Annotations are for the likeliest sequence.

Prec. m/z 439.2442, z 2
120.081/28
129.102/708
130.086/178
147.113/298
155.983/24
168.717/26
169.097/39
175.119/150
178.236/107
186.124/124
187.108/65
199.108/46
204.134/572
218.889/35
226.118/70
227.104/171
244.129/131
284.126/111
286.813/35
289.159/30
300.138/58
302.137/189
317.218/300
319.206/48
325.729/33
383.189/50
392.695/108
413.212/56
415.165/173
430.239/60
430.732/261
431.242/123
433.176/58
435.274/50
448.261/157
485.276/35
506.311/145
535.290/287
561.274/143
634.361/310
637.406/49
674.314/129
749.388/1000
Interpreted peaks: 129.102 is y1-H2O+, 130.086 is y1-NH3+, 147.113 is y1+, 186.124 is y2-H2O+, 187.108 is y2-NH3+, 204.134 is y2+, 226.118 is b2-H2O+, 227.104 is b2-NH3+, 244.129 is b2+, 284.126 is int(DVS-H2O), 302.137 is int(DVS), 317.218 is y3+, 430.239 is precursor-H2O++, 430.732 is precursor-NH3++, 433.176 is int(DVSM), 448.261 is y4+, 535.290 is y5+, 561.274 is b5+, 634.361 is y6+, 749.388 is y7+
Possible sequences: {"KDVSMLGK": "80%", "KDVSMIGK": "20%"}

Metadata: Species in the dataset: Spodoptera frugiperda and Trichoplusia ni. Recorded for this sample: strain: High Five; material: cells; extract: tryptic peptides, high pH reversed-phase prefractionated; method: MaxQuant Andromeda peak list, HCD FTMS. Digestion: trypsin. Processing: isotope clusters collapsed and converted to charge 1; other peaks left as measured.